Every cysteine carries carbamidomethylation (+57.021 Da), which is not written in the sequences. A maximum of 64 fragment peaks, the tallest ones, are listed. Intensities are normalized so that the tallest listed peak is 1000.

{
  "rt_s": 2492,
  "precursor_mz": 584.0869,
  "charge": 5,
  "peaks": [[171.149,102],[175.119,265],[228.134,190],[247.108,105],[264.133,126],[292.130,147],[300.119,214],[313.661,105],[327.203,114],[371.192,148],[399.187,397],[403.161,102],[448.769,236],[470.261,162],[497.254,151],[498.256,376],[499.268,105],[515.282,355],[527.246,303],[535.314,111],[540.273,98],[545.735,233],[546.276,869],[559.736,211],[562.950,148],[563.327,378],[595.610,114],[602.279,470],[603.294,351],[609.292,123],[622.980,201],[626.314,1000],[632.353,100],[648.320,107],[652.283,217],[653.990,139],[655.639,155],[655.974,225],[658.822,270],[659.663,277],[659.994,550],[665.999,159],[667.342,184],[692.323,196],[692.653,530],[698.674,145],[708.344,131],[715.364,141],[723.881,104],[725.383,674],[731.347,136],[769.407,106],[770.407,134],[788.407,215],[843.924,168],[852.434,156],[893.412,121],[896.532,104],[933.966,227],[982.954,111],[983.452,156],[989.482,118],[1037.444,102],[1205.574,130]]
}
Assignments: y1 +R (175.119) | y4 +PYK (563.327) | y10++ (652.283) | y15++ (982.954) | y15+++ (655.639) | y17+++ +VQ (731.347) | b4 (399.187) | b5 +V (498.256) | b6 +Q (626.314) | b7 +V (725.383) | y5-H3PO4 (632.353) | y6-H3PO4 (769.407) | y8-H3PO4++ (497.254) | y10-H3PO4 (1205.574) | y10-H3PO4++ (603.294) | y11-H3PO4++ (667.342) | y12-H3PO4++ (723.881) | y13-H3PO4++ (788.407) | y14-H3PO4++ (852.434) | y15-H3PO4++ (933.966) | b6-NH3 (609.292) | a4 (371.192) | a5 (470.261) | internal-PSD (300.119) | internal-VQV (327.203) | internal-PSDVQ (527.246) | y15+++ iso1 (655.974) | y15++ iso1 (983.452)
Putative IDs:
1. VPSDVQVVQYQELKPDHSHS(+79.97)PYKR [very likely]
Formula: C126H195N36O42P; Error: +0.5 ppm; Explained intensity: 48%; Bonds covered: 8 of 23; Protein match: Multiple C2 and transmembrane domain-containing protein 1 (Mctp1, E9PV86); Location: 922-945; Organism: Mus musculus; Measured neutral mass: 2915.398 Da; Residues the ladder does not order: V1-D4, V8-Q9, Y10-K14, P15-S20, P21-K23

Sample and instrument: organism=Mus musculus. Sample conditions: strain: C57; material: sensorimotor cortex homogenate; treatment: alpha-synuclein preformed fibrils; time: 3 months post-injection; extract: phosphopeptide enrichment (PolyMAC). Proteolytic enzyme: trypsin. Instrument and fragmentation method: Orbitrap Fusion Lumos, HCD.